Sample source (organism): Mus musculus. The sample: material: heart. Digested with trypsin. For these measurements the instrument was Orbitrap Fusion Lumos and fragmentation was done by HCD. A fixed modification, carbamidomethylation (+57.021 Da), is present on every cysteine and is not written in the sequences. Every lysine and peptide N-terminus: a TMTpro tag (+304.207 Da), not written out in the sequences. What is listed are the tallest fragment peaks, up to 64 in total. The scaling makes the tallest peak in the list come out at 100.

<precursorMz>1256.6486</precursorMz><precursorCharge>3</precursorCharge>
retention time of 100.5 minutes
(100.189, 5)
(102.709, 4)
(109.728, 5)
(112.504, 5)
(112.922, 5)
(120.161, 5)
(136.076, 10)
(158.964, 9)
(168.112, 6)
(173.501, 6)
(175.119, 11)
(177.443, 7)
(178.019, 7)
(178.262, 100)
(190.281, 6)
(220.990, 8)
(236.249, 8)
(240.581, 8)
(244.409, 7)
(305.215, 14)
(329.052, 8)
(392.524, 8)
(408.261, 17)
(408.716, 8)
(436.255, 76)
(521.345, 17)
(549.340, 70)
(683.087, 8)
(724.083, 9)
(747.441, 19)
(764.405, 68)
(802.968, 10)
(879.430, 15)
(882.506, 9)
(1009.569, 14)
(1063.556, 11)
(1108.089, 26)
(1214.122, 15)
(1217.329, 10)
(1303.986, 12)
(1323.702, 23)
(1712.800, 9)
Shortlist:
1. MLPTYVCATPDGTEKGDFLALDLGGTNFR [0.90]
Modified residues: only the fixed ones | Elemental formula: C155[13C]14H265N37[15N]4O51S2 | Monoisotopic mass: 3766.9196 Da | Share of listed intensity explained: 58% | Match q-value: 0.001 | Taxon: Mus musculus | Neutral mass: 3766.924 Da
Assignments: 175.119 y1; 764.405 y7; 879.430 y8; 1063.556 y10; 1323.702 y12; 1108.089 y18^2; 1214.122 y20^2; 436.255 b1; 549.340 b2; 747.441 b4; 1009.569 b6; 408.261 a1; 521.345 a2; 136.076 imm(Y); 305.215 intact tag